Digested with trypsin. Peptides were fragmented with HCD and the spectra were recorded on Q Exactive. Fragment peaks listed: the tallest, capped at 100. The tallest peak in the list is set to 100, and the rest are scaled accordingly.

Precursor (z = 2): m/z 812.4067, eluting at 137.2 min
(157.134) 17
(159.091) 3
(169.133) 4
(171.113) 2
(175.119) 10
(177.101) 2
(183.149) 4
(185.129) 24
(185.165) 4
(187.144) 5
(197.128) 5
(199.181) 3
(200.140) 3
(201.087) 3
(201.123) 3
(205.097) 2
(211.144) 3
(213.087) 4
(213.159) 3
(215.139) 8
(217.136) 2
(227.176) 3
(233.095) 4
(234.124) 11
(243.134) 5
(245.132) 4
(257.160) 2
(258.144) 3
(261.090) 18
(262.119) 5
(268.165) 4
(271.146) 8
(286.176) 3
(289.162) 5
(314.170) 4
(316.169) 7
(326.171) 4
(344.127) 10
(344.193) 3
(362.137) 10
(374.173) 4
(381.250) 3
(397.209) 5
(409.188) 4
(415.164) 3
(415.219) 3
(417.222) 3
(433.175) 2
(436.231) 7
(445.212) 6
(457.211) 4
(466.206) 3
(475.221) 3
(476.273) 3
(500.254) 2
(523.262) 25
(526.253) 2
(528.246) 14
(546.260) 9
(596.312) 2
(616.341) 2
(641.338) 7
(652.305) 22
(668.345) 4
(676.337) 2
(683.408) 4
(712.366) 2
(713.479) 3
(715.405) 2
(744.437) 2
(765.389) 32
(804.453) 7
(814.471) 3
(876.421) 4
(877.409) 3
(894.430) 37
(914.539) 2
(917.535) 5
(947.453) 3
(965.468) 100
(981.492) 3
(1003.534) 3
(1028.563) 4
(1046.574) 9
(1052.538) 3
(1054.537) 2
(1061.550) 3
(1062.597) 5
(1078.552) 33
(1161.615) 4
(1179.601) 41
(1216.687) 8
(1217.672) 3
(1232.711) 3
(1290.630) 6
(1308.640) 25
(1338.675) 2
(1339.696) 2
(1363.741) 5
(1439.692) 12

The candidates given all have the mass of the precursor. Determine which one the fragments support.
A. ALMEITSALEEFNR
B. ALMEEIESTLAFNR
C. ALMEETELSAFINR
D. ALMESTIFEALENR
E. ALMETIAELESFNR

Final answer: E, ALMETIAELESFNR. Series b and y, matched ions: 10 for A, 9 for B, 8 for C, 8 for D and 16 for E.

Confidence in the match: very high, 99%
Annotated peaks: a2 = 157.134, y1 = 175.119, b2 = 185.129, internal TI-CO = 187.144, internal TI-H2O = 197.128, internal AE = 201.087, internal TI = 215.139, internal LM-CO = 217.136, internal ME-CO = 233.095, internal EL = 243.134, internal LM = 245.132, internal ME = 261.090, internal TIA-H2O = 268.165, internal TIA = 286.176, y2 = 289.162, internal IAE = 314.170, b3 = 316.169, internal MET-H2O = 344.127, internal MET = 362.137, internal LME = 374.173, internal ETIA = 415.219, y3 = 436.231, b4 = 445.212, internal LMET = 475.221, y4 = 523.262, b5-H2O = 528.246, b5 = 546.260, b6-H2O = 641.338, y5 = 652.305, b7-H2O = 712.366, y6 = 765.389, y7-H2O = 876.421, y7-NH3 = 877.409, y7 = 894.430, y8-H2O = 947.453, y8 = 965.468, y9 = 1078.552, y10 = 1179.601, y11-H2O = 1290.630, y11 = 1308.640, y12 = 1439.692
Looks chimeric with: NFFGIEISQISIEK [z=2] - b2 = 262.119, b3 = 409.188, b4 = 466.206, y4 = 476.273, y8 = 917.535, y9 = 1046.574, y12 = 1363.741